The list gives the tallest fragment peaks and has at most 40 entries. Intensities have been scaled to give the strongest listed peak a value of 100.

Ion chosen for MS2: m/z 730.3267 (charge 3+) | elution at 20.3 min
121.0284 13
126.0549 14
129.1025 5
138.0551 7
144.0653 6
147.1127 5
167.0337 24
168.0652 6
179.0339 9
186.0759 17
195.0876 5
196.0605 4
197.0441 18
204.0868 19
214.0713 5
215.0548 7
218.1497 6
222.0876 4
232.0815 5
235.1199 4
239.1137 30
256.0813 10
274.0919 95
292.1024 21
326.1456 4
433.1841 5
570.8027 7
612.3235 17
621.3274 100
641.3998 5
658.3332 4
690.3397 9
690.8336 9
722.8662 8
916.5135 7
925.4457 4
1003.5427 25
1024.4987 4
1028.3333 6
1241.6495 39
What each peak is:
147.11,y1+ +K
218.15,y2+ +A
641.40,y6+
916.51,y9+ +TSS
1003.54,y10+ +S
570.80,y11++ +H
239.11,b2+ +TH
326.15,b3+ +S
925.45,b9+
1024.50,b10+ +V
129.10,y1-H2O+
138.06,ox HexNAc fragment
144.07,ox HexNAc fragment
168.07,ox HexNAc-2H2O
186.08,ox HexNAc-H2O
204.09,ox HexNAc
274.09,ox NeuAc-H2O
292.10,ox NeuAc
621.33,Y0++
722.87,Y1++
1241.65,Y0+
Best hit: THSTSSPQVVAK and O-linked sugar of composition HexNAc1Hex1NeuAc2 (+947.323 Da), position not fixed by the fragments [fairly high, 90%]
Precursor neutral mass: 2187.958 Da

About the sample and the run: The biological material was derived from Homo sapiens. Protease for the digest: trypsin. Precursors were fragmented using HCD.